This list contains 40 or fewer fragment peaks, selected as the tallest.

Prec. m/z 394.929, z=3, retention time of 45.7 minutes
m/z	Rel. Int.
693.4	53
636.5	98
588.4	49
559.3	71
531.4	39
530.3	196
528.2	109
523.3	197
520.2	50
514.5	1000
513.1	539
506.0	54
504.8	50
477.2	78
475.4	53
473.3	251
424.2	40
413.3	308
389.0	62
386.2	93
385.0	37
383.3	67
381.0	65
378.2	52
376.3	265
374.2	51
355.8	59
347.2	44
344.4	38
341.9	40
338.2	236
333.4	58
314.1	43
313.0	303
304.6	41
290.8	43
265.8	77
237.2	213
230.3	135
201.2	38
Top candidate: [+229.1629]-RPGLGPK[+229.1629]
Chance of being right: 98%
Molecular formula: C48[13C]8H97N13[15N]2O12
Calculated monoisotopic mass: 1181.7650 Da
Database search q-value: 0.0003
Taxon: Paratrimastix pyriformis
Observed mass: 1181.765 Da
Assignments: y1 +K[+229.1629] = 376.3, y2 +P = 473.3, y2 2+ = 237.2, y3 +G = 530.3, b1 +[+229.1629]-R = 386.2, b5 2+ = 355.8, b3-NH3 = 523.3, y3 13C = 531.4

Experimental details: Sample from Paratrimastix pyriformis. Sample details: material: cells; tmt channels: differential centrifugation subcellular fractions (LOPIT). Digest: trypsin. MS2 spectra: CID, acquired on Orbitrap Fusion. Fragment tolerance: 0.5 m/z.